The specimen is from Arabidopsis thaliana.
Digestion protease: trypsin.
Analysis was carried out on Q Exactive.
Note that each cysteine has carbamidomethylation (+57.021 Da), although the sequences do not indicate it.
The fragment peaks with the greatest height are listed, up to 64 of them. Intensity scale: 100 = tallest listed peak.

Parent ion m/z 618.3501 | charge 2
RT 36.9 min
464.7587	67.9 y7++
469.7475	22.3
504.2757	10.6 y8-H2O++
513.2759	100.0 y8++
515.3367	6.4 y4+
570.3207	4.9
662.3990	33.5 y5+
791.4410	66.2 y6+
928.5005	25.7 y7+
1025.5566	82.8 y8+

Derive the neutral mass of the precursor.
A neutral mass of 1234.686 Da follows from (m/z − 1.00728) × 2.

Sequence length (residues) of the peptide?
It contains 10 residues.

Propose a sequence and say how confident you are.
1) PLPHEFILNR (firm)

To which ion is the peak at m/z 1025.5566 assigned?
Peak at m/z 1025.5566, assigned y8+: the last 8 residues (PHEFILNR), charge 1+.